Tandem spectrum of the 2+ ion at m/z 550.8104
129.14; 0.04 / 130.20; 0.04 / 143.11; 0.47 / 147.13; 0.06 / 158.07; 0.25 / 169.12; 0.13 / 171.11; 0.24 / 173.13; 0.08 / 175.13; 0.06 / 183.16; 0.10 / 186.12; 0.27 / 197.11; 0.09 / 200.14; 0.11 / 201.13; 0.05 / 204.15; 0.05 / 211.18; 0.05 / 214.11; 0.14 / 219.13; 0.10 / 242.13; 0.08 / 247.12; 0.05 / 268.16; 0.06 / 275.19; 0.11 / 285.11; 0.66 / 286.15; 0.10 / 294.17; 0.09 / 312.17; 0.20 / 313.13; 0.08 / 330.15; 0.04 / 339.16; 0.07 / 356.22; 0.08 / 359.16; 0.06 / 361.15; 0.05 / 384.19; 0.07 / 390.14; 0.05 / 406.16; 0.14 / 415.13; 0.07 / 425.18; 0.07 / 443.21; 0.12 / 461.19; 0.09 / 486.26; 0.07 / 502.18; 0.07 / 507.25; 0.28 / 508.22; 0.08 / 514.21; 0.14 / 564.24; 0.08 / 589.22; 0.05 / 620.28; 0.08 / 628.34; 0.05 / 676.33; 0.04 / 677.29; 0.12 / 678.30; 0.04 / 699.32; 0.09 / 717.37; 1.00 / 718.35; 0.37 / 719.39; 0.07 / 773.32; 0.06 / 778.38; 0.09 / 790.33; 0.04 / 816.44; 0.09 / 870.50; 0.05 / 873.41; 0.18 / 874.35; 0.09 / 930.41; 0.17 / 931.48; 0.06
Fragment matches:
147.13 → y1 +K
204.15 → y2 +G
275.19 → y3 +A
406.16 → y4 +M
507.25 → y5 +T
620.28 → y6 +I
717.37 → y7 +P
359.16 → y7++
816.44 → y8 +V
930.41 → y9 +N
171.11 → b2 +AV
285.11 → b3 +N
384.19 → b4 +V
129.14 → y1-H2O
186.12 → y2-H2O
699.32 → y7-H2O
268.16 → b3-NH3
677.29 → b7-H2O
143.11 → a2
356.22 → a4
508.22 → y5 iso1
718.35 → y7 iso1
931.48 → y9 iso1
Top hit: AVNVPITMAGK (prob. 0.99)
Modified residues: none
Precursor error: +0.3 ppm
Matched intensity: 57%
Backbone bonds with an ion: 9 of 10
Protein match: Cyanophycin synthetase (Tery_1965, Q113V7)
Species: Trichodesmium erythraeum
Order not fixed by the main ion series: A1-V2

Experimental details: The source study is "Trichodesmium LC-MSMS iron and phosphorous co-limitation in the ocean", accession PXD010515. The material is from Trichodesmium erythraeum IMS101. Conditions of this sample: strain: IMS101. Cleavage enzyme: trypsin. Spectra were acquired on Orbitrap Fusion. Low-resolution MS/MS; allow 0.5 m/z on fragment masses.